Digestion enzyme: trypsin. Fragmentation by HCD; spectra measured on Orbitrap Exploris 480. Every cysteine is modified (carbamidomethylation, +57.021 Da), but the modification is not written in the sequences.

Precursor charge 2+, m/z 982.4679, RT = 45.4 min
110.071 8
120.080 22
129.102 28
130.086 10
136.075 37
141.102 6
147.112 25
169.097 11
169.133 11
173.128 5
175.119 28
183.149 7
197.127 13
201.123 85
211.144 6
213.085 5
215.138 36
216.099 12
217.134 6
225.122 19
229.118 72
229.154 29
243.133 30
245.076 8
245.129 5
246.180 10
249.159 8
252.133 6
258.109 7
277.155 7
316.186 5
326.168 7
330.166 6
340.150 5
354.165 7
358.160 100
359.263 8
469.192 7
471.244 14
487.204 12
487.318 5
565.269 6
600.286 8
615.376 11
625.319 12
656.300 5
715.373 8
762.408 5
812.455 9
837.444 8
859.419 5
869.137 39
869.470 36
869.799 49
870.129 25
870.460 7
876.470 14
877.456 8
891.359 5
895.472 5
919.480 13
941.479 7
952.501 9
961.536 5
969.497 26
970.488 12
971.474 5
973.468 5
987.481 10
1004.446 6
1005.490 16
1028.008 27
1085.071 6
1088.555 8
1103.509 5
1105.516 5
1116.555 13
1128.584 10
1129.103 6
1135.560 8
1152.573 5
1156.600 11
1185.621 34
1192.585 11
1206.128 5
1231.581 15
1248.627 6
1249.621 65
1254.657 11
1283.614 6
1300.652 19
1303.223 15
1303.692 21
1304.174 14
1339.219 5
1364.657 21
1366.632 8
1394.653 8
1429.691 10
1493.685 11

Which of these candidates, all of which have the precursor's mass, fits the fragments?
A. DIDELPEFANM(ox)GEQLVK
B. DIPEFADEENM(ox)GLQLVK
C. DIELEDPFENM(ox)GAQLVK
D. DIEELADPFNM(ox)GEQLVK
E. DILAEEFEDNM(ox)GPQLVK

DIELEDPFENM(ox)GAQLVK (C). Matched b and y ions: 7 for A, 6 for B, 17 for C, 9 for D and 5 for E.

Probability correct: 99%
Interpreted peaks:
- 120.080: imm. F
- 129.102: y1-H2O
- 130.086: y1-NH3
- 147.112: y1
- 201.123: a2
- 229.118: b2
- 229.154: y2-NH3
- 246.180: y2
- 330.166: a3
- 340.150: b3-H2O
- 358.160: b3
- 359.263: y3
- 471.244: b4
- 487.204: internal ELED
- 487.318: y4
- 600.286: b5
- 615.376: y6
- 625.319: y11^2
- 762.408: y7
- 812.455: y8-CH4SO
- 859.419: y8-NH3
- 876.470: y8
- 973.468: p-H2O^2
- 987.481: y9-H2O
- 1005.490: y9
- 1135.560: y10-NH3
- 1152.573: y10
- 1185.621: y11-CH4SO
- 1249.621: y11
- 1300.652: y12-CH4SO
- 1364.657: y12
- 1429.691: y13-CH4SO
- 1493.685: y13